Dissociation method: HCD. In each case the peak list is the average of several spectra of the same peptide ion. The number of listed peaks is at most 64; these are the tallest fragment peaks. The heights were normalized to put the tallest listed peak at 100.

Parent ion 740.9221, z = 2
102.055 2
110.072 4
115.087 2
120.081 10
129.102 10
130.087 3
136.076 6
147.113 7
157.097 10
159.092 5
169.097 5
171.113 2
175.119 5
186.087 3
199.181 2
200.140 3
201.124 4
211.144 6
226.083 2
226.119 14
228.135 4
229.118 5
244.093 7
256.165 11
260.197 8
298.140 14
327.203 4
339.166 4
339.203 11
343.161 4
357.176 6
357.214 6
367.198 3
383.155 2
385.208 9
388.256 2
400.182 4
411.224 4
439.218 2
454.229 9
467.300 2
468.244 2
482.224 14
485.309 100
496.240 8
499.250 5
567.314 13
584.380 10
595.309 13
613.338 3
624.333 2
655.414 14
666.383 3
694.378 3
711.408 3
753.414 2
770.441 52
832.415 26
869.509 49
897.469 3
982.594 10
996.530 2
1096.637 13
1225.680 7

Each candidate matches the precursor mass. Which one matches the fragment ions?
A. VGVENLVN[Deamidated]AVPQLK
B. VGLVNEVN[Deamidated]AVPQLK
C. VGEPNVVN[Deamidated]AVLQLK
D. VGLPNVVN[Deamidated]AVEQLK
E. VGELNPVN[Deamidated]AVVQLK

VGVENLVN[Deamidated]AVPQLK, choice A. Matches (b and y ions) = 19 for A, 12 for B, 4 for C, 4 for D and 4 for E.

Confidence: confident
Peak labels: 147.11 is y1, 260.20 is y2, 388.26 is y3, 485.31 is y4, 584.38 is y5, 655.41 is y6, 770.44 is y7, 869.51 is y8, 982.59 is y9, 1096.64 is y10, 1225.68 is y11, 613.34 is y11++, 157.10 is b2, 256.17 is b3, 385.21 is b4, 499.25 is b5, 711.41 is b7, 897.47 is b9, 996.53 is b10, 130.09 is y1-NH3, 467.30 is y4-H2O, 753.41 is y7-NH3, 367.20 is b4-H2O, 482.22 is b5-NH3, 595.31 is b6-NH3, 694.38 is b7-NH3, 129.10 is a2, 357.21 is a4, 171.11 is int AV, 200.14 is int NL-CO, 201.12 is int VE-CO, 226.08 is int EN-H2O, 226.12 is int PQ, 228.14 is int NL, 229.12 is int VE, 244.09 is int EN, 327.20 is int NLV, 339.17 is int ENL-H2O, 339.20 is int PQL, 343.16 is int VEN, 357.18 is int ENL, 400.18 is int GVEN, 102.06 is imm E